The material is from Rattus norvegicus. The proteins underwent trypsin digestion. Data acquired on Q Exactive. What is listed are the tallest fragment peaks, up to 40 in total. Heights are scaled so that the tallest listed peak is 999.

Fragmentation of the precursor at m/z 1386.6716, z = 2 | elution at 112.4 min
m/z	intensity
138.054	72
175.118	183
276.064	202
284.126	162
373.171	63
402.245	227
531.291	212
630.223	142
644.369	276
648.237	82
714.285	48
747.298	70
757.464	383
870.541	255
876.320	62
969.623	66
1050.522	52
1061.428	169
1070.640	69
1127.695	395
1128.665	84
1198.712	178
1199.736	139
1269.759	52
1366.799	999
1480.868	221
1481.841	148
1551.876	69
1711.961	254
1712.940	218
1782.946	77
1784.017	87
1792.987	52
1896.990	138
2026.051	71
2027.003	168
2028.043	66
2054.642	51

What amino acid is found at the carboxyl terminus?
R (arginine).

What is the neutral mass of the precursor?
2771.329 Da, obtained as 2 × (m/z − 1.00728).

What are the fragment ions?
175.118 [y1]; 402.245 [y3]; 531.291 [y4]; 644.369 [y5]; 757.464 [y6]; 870.541 [y7]; 969.623 [y8]; 1070.640 [y9]; 1127.695 [y10]; 1198.712 [y11]; 1269.759 [y12]; 1366.799 [y13]; 1480.868 [y14]; 1551.876 [y15]; 1782.946 [y17]; 1896.990 [y18]; 2026.051 [y19]; 276.064 [b2]; 648.237 [b6]; 747.298 [b7]; 1061.428 [b10]; 630.223 [b6-H2O]; 373.171 [internal-VGSE]

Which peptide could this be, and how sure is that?
DC[Carbamidomethyl]VGSEVENAC[Carbamidomethyl]ANPAAGTVILLENLR
Estimated probability: 99%